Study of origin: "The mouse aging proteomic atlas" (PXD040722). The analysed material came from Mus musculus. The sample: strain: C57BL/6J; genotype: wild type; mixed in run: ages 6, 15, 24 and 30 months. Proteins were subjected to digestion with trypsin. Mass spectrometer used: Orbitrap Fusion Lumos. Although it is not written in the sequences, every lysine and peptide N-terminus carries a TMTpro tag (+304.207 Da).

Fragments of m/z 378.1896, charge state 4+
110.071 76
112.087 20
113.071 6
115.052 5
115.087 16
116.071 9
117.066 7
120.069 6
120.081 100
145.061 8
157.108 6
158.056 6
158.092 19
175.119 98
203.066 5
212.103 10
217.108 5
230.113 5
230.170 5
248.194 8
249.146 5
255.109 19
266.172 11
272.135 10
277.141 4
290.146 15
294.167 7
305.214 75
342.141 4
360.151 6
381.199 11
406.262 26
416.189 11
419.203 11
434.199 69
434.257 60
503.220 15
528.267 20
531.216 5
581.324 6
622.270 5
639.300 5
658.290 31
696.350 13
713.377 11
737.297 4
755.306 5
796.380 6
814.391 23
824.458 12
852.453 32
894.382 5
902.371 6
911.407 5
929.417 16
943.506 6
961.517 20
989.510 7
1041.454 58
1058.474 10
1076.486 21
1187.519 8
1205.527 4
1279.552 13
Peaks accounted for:
110.071  imm(H)
112.087  imm(R-17)
117.066  int(SG-28)
120.081  imm(F)
145.061  int(SG)
157.108  y1-18
158.092  y1-17
175.119  y1
203.066  int(SD)
266.172  int(RH-28)
272.135  y7^3
290.146  y2
294.167  int(RH)
305.214  cleaved tag
360.151  y3-17
381.199  int(RHS)
406.262  a1
416.189  y4-18
419.203  int(FDR)
434.199  y4
434.257  b1
503.220  y5-18
581.324  b2
658.290  y6
696.350  b3
796.380  y7-18
814.391  y7
824.458  a4
852.453  b4
911.407  y8-18
929.417  y8
961.517  a5
989.510  b5
1058.474  y9-18
1076.486  y9
Candidate sequences:
1. EFDRHSGSDR [99%]
Mods: only the fixed ones
Error: +0.0 ppm
Explained intensity: 76%
From protein: SERPINE1 mRNA-binding protein 1 (Serbp1, Q9CY58)
Residues: 192-201
Stretches of unproven order: G7-S8